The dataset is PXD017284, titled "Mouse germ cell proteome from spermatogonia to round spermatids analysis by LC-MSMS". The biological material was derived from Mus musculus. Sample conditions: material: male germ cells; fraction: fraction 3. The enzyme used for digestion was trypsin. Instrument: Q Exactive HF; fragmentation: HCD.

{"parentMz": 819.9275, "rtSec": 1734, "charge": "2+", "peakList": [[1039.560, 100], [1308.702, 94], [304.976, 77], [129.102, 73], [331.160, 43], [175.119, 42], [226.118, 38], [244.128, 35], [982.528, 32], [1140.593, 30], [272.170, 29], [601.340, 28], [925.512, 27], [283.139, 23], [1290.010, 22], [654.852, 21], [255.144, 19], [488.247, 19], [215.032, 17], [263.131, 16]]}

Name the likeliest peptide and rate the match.
* DKSPATGGPQVLNAQR (0.99)

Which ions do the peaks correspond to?
1039.56 y(10)
1308.70 y(13)
331.16 b(3)
175.12 y(1)
226.12 b(2)-H2O
244.13 b(2)
982.53 y(9)
1140.59 y(11)
601.34 y(5)
925.51 y(8)
283.14 GPQ internal
654.85 y(13)(2+)

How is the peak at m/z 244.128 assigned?
You are looking at b(2) at m/z 244.128, which corresponds to the first 2 residues (DK), charge 1+.